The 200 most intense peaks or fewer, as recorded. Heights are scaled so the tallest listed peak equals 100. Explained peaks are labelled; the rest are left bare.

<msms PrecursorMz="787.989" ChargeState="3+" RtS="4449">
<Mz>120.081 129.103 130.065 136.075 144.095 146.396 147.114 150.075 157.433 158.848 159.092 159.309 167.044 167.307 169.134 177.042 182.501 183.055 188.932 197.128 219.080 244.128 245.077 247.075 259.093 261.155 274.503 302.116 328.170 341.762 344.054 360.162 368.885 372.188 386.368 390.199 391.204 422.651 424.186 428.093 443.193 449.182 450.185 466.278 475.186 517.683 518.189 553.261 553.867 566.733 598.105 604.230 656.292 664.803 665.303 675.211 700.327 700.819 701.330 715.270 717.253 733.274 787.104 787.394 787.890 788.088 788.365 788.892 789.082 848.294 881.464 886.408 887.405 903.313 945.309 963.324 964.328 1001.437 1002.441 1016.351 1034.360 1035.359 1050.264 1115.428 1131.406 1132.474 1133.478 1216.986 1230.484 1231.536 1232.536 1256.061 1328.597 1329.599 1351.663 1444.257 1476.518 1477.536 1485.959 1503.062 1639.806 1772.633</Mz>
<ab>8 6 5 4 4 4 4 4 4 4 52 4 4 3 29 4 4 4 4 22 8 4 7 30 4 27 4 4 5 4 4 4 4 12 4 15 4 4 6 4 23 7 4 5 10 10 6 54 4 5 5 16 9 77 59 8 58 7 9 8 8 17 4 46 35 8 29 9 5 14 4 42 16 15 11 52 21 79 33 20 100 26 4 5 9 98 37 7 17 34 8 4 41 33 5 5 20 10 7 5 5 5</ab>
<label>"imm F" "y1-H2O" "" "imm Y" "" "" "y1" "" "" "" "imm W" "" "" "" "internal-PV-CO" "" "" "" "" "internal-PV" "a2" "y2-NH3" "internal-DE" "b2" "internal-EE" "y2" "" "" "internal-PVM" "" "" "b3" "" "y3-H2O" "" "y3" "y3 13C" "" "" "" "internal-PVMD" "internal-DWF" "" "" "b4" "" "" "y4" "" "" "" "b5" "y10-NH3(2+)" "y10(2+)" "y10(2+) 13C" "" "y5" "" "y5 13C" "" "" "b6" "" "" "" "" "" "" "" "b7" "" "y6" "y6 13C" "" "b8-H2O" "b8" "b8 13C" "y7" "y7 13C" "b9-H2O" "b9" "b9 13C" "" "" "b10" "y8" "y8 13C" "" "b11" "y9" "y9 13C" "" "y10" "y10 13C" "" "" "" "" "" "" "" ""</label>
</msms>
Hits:
1. MDLDEEDDAPVMDWFYENK: 99%
PTMs: none | Chemical formula: C103H144N22O38S2 | Cleavages seen: 17 of 18 | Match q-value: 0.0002 | Organism: Schizosaccharomyces pombe | Residues the ladder does not order: M1-D2

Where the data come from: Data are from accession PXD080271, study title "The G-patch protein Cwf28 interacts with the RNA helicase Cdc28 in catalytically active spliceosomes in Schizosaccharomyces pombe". The sample was sourced from Schizosaccharomyces pombe. Recorded for this sample: strain: h- cwf28-TAP::KanMX4; genotype: Cwf28 C-terminally TAP-tagged; material: tandem affinity purification eluate from cells; treatment: bait: Cwf28-TAP; medium: YE + 5S, 32 °C; extract: tandem affinity purification, tryptic digest. Cleavage enzyme: trypsin. Note that the data were acquired on LTQ Orbitrap Elite with HCD fragmentation.